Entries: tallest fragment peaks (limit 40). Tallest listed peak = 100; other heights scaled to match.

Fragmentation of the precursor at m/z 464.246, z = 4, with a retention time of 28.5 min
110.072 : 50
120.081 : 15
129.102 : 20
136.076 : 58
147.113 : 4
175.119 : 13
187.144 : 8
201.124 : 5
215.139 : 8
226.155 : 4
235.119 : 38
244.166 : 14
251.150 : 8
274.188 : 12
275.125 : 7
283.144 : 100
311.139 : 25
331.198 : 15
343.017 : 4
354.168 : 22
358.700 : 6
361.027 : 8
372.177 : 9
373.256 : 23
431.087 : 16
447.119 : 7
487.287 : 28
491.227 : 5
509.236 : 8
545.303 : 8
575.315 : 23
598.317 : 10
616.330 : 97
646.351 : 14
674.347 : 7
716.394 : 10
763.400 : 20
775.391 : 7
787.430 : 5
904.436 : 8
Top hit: HPHHLSLKEEASDVVR - very high
Intensity explained: 31%; Bond coverage: 10 of 15; From protein: Enhancer of polycomb homolog 2 (EPC2, Q52LR7); Position in protein: 317-332; Organism: Homo sapiens; Observed mass: 1852.955 Da
Peak annotations:
110.072	H immonium
175.119	y1
235.119	b2
274.188	y2
354.168	b3-H2O
372.177	b3
373.256	y3
491.227	b4-H2O
509.236	b4
575.315	y5
646.351	y6
775.391	y7
904.436	y8

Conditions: The biological material was derived from Homo sapiens. The digest was prepared with trypsin. The fragmentation method was HCD.